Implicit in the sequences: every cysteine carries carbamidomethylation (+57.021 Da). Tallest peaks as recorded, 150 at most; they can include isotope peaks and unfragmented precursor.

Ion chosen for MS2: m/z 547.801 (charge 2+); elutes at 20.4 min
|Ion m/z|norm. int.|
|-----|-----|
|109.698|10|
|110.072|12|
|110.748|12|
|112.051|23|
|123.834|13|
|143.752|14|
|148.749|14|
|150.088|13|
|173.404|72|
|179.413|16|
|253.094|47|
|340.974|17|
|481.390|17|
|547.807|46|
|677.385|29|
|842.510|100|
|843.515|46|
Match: HDPVVTATVR
Assignment confidence: about even, 60%
Fragment ions:
842.510,y8
253.094,b2
110.072,immonium H
843.515,y8 iso1

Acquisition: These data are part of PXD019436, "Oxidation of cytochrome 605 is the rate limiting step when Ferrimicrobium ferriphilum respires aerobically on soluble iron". The sample is from Ferrimicrobium acidiphilum DSM 19497. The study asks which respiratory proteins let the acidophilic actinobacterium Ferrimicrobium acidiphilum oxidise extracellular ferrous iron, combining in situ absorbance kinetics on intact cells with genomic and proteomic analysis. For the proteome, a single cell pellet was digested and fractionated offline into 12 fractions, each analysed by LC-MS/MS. Experimental condition: strain: DSM 19497; material: cells. Proteolysis: trypsin. The peptide ions were fragmented by HCD; the mass spectrometer was Orbitrap Fusion.